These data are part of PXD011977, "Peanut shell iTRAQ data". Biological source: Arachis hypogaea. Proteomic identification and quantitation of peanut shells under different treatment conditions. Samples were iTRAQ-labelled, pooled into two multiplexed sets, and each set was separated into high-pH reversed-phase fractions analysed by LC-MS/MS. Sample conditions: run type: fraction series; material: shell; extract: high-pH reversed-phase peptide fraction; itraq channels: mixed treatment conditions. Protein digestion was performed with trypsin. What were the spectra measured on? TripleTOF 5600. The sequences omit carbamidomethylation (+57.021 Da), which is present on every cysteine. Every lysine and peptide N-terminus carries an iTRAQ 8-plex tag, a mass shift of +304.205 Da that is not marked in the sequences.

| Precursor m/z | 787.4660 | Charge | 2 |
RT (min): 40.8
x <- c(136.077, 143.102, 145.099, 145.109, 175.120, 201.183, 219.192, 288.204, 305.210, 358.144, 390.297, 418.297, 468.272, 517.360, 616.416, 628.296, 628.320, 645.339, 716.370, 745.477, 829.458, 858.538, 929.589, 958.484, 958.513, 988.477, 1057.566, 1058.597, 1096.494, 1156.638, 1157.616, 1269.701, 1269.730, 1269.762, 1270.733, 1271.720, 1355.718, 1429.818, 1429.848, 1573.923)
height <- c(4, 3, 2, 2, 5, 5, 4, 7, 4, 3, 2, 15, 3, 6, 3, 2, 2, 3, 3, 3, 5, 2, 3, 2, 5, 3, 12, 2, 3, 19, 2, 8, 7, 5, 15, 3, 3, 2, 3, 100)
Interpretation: LVVELAPMEIR, 99%
Precursor mass error: -2.6 ppm; Explained intensity: 69%; Cleavages seen: 8 of 10; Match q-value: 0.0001; Stretches of unproven order: P7-E9
Assigned peaks:
175.120 y1
288.204 y2
305.210 cleaved tag
358.144 int. PME
390.297 a1
418.297 b1
517.360 b2
628.320 y5-NH3
645.339 y5
716.370 y6
745.477 b4
829.458 y7
929.589 b6
958.513 y8
1057.566 y9
1156.638 y10
1573.923 p